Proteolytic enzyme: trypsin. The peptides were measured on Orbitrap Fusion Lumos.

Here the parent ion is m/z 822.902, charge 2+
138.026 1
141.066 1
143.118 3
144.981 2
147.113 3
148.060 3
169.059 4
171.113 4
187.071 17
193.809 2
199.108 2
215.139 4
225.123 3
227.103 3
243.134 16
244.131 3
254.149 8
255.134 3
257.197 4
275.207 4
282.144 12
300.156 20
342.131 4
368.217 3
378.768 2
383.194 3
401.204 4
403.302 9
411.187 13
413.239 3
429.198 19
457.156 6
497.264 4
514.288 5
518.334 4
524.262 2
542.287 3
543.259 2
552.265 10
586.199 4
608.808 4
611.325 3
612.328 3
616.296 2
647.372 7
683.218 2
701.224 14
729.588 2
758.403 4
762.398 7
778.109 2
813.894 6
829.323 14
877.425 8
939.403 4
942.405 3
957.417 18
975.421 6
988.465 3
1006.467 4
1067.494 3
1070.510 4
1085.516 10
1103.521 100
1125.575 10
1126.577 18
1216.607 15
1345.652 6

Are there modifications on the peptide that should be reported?
Modifications to report: none.

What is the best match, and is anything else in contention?
EGLELPEDEDDKKK (confidence 98%)

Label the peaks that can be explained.
147.113 y1, 275.207 y2, 403.302 y3, 518.334 y4, 762.398 y6, 877.425 y7, 1006.467 y8, 1103.521 y9, 552.265 y9^2, 1216.607 y10, 608.808 y10^2, 1345.652 y11, 187.071 b2, 300.156 b3, 429.198 b4, 542.287 b5, 257.197 y2-H2O, 988.465 y8-H2O, 1085.516 y9-H2O, 543.259 y9-H2O^2, 169.059 b2-H2O, 282.144 b3-H2O, 411.187 b4-H2O, 401.204 a4, 514.288 a5, 813.894 precursor-H2O^2, 143.118 internal-GL-CO, 171.113 internal-GL, 199.108 internal-PE-CO, 215.139 internal-LE-CO, 225.123 internal-LE-H2O, 227.103 internal-PE, 243.134 internal-LE, 244.131 internal-DK, 342.131 internal-PED, 413.239 internal-GLEL, 586.199 internal-PEDED, 701.224 internal-PEDEDD

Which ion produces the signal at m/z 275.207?
m/z 275.207 is y2: the last 2 residues (KK), charge 1+.